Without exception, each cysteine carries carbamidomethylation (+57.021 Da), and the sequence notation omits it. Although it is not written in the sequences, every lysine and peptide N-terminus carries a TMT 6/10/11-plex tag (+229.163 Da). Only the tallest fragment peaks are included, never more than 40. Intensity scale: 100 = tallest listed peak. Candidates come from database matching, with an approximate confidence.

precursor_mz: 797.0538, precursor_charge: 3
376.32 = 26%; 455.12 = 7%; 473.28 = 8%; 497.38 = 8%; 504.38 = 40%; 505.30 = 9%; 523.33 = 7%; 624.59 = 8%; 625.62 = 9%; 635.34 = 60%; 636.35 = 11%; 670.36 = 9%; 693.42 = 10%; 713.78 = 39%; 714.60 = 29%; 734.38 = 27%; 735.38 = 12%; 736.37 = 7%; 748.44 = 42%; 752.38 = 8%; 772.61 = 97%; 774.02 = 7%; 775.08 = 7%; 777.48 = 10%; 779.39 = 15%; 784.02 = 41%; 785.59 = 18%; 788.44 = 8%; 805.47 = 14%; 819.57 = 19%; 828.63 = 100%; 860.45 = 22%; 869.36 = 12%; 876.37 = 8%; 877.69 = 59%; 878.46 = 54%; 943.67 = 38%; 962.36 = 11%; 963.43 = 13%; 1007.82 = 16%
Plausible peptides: {"PTS(ph)PVSTDSNMSAAVMQK": 0.75, "PT(ph)SPVSTDSNMSAAVMQK": 0.10, "PTSPVS(ph)TDSNMSAAVMQK": 0.05}
Protein's organism: Homo sapiens
Annotated peaks (top candidate): y1 376.32, y2 504.38, y3 635.34, y4 734.38, y5 805.47, y6 876.37, y7 963.43, b11^2 713.78, b14^2 828.63, b15^2 877.69, b16^2 943.67, b17^2 1007.82, y5-17 788.44, b3-98 497.38, b5-98 693.42, b6-18 860.45, b12-18^2 748.44, b13-18^2 784.02, b14-98^2 779.39, b14-18^2 819.57, y2 iso1 505.30, y3 iso1 636.35, y4 iso1 735.38

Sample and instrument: The sample material stems from Homo sapiens. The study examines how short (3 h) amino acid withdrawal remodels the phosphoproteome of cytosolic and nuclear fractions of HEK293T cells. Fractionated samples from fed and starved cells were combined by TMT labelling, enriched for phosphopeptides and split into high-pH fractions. Sample details: strain: HEK293T; material: cells; extract: phosphopeptide enrichment (Fe-NTA); fraction: 6. Proteolytic enzyme: trypsin. The peptide ions were fragmented by CID; the mass spectrometer was Orbitrap Fusion Lumos. Fragment tolerance: 0.5 m/z.